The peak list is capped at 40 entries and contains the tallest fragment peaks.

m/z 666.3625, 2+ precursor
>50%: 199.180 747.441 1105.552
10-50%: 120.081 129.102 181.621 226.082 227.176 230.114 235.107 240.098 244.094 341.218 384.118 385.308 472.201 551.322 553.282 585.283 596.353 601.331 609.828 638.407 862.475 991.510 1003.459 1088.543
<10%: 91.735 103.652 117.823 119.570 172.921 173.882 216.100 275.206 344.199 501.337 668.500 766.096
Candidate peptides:
  LLNEDPVFEKK, probability 50%
  ILNEDPVFEKK, probability 50%
Precursor neutral mass: 1330.710 Da
Peaks accounted for under the best match:
| m/z | ion |
|---|---|
| 275.206 | y2 |
| 551.322 | y4 |
| 747.441 | y6 |
| 862.475 | y7 |
| 991.510 | y8 |
| 1105.552 | y9 |
| 553.282 | y9^2+ |
| 609.828 | y10^2+ |
| 227.176 | b2 |
| 341.218 | b3 |
| 585.283 | b5 |
| 129.102 | y1-18 |
| 1088.543 | y9-17 |
| 199.180 | a2 |
| 216.100 | NE-28 internal |
| 226.082 | NE-18 internal |
| 244.094 | NE internal |
| 344.199 | PVF internal |
| 472.201 | LNED internal |
| 601.331 | PVFEK internal |
| 120.081 | F immonium |

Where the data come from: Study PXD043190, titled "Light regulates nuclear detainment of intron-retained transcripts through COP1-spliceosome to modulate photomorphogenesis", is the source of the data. The sample originates from Arabidopsis thaliana. The digest was prepared with trypsin. The measurements used Orbitrap Fusion as the mass spectrometer and HCD for fragmentation.